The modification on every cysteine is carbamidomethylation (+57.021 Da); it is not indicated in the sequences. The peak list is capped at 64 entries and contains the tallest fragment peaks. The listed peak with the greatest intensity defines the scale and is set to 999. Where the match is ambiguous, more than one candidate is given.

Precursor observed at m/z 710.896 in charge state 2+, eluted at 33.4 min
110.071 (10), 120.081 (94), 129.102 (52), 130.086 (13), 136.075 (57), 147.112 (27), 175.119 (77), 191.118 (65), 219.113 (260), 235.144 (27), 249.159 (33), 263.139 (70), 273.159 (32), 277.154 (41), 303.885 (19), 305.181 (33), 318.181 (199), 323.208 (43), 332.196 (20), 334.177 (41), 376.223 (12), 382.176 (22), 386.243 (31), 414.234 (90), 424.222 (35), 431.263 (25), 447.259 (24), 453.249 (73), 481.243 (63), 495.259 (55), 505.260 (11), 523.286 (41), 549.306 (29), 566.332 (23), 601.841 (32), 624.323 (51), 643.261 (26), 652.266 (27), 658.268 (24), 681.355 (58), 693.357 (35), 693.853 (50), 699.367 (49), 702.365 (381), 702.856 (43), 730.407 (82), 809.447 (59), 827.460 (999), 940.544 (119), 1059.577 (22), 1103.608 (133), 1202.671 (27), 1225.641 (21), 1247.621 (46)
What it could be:
1. FAVYLPPKAETGK (99%)
Modified residues: none
Formula: C68H105N15O18
Explained intensity: 70%
Cleavages seen: 8 of 12
From protein: S-formylglutathione hydrolase (ESD, P10768)
Location: 32-44
Precursor neutral mass: 1419.777 Da
Stretches of unproven order: F1-A2, P7-K8, A9-E10, T11-G12
Marked peaks:
ion	m/z
imm(F)	120.081
y(1)-H2O	129.102
y(1)-NH3	130.086
imm(Y)	136.075
y(1)	147.112
a(2)	191.118
b(2)	219.113
int VY-CO	235.144
int YL-CO	249.159
int VY	263.139
int YL	277.154
y(3)	305.181
b(3)	318.181
int PPK	323.208
int AVY	334.177
int VYL	376.223
y(8)++	414.234
int AVYL	447.259
a(4)	453.249
b(4)	481.243
y(5)	505.260
int PPKAE	523.286
y(11)++	601.841
y(7)	730.407
y(8)-H2O	809.447
y(8)	827.460
y(9)	940.544
y(10)	1103.608
y(11)	1202.671

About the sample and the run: The biological material was derived from Homo sapiens. The protein sample was treated with trypsin for digestion. Mass spectrometer Q Exactive, fragmentation HCD.